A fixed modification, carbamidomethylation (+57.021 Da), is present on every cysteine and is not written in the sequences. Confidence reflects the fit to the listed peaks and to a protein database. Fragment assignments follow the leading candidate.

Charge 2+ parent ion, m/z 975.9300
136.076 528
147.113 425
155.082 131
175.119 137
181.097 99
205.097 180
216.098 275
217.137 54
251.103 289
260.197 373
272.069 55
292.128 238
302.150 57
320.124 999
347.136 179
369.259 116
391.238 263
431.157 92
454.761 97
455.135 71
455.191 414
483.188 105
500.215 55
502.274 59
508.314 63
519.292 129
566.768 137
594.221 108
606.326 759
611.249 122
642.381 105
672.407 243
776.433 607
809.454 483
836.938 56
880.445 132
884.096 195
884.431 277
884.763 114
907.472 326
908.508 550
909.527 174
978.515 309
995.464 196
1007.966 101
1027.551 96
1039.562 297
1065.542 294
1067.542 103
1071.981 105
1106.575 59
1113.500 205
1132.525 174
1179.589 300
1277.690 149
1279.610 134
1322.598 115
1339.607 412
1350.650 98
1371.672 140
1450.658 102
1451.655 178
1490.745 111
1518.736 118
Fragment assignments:
147.113,y1
260.197,y2
391.238,y3
519.292,y4
606.326,y5
776.433,y7
907.472,y8
978.515,y9
1065.542,y10
1179.589,y11
1339.607,y12
205.097,b2
320.124,b3
483.188,b4
611.249,b5
502.274,y4-NH3
1322.598,y12-NH3
1450.658,y13-NH3
594.221,b5-NH3
292.128,a3
455.191,a4
216.098,internal-SQ
302.150,internal-MGI
347.136,internal-SQM
136.076,immonium Y
1451.655,y13-NH3 isotope
Suggested sequence: FGDYQCNSAMGISQMLK isolated at M+1
How sure: 90%
Theoretical neutral mass: 1948.8481 Da
Share of listed intensity explained: 57%
Cleavages seen: 14 of 16
Precursor neutral mass: 1949.845 Da (M+1 peak)
Order taken from the database: F1-G2, G11-I12

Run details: The sample derives from Homo sapiens. Sample details: material: colon mucosa biopsy; clinical group: rheumatoid arthritis, gastrointestinal healthy; method: label-free LC-MS/MS, Q Exactive Plus, positive DDA. The digesting enzyme was trypsin. Fragmentation by HCD.